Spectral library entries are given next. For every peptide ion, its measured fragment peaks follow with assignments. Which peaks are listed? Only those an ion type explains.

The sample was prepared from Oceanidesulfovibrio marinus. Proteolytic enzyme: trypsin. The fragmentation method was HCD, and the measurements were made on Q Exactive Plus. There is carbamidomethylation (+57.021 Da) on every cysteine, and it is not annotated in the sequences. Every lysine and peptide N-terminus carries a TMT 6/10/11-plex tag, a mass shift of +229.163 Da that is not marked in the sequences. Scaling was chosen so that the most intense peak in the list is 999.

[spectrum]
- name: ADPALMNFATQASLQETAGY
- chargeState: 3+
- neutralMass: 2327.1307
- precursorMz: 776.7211
peak_mz, norm. int., assignment
697.408, 999, b5+
239.102, 671, y2+
120.081, 667, imm(F)
182.081, 632, y1+
104.053, 461, imm(M)
136.076, 450, imm(Y)
584.324, 441, b4+
828.448, 370, b6+
416.233, 369, b2+
942.490, 336, b7+
230.170, 326, intact tag
246.090, 296, internal MN
230.113, 185, internal TQ
258.108, 162, internal QE
1160.597, 131, b9+
173.092, 125, internal AT
101.071, 125, imm(Q)
1089.562, 124, b8+
242.150, 121, internal LQ
310.139, 120, y3+
201.123, 99, internal SL
Reliability: 0.99

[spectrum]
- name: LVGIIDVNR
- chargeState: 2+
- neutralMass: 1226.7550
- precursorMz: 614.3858
peak_mz, norm. int., assignment
388.229, 999, y3+
230.170, 869, intact tag
840.539, 631, b6+
175.119, 543, y1+
343.254, 442, b1+
442.322, 285, b2+
885.514, 232, y8+
612.427, 229, b4+
315.259, 192, a1+
786.448, 181, y7+
499.344, 140, b3+
272.135, 126, y2-NH3+
Reliability: 0.99

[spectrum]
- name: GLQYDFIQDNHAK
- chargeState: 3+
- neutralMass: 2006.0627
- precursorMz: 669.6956
peak_mz, norm. int., assignment
447.312, 999, y2+
806.424, 740, b5+
664.020, 568, prec-NH3+++
376.275, 553, y1+
953.492, 524, b6+
120.081, 500, imm(F)
292.689, 427, y3++
110.071, 419, imm(H)
349.710, 284, y4++
584.371, 271, y3+
528.334, 257, b3+
1066.578, 229, b7+
813.439, 228, y5+
230.170, 224, intact tag
462.741, 188, y6-NH3++
663.688, 167, prec-H2O+++
698.414, 149, y4+
941.498, 145, y6+
136.076, 145, imm(Y)
407.224, 125, y5++
1309.661, 124, b9+
462.248, 123, y6-H2O++
601.330, 119, y8++
924.474, 111, y6-NH3+
279.097, 109, internal YD
471.252, 107, y6++
341.197, 104, y4-NH3++
101.071, 103, imm(Q)
691.397, 103, b4+
400.275, 94, b2+
780.885, 88, b11++
1423.702, 87, b10+
244.093, 63, internal QD
Reliability: 0.99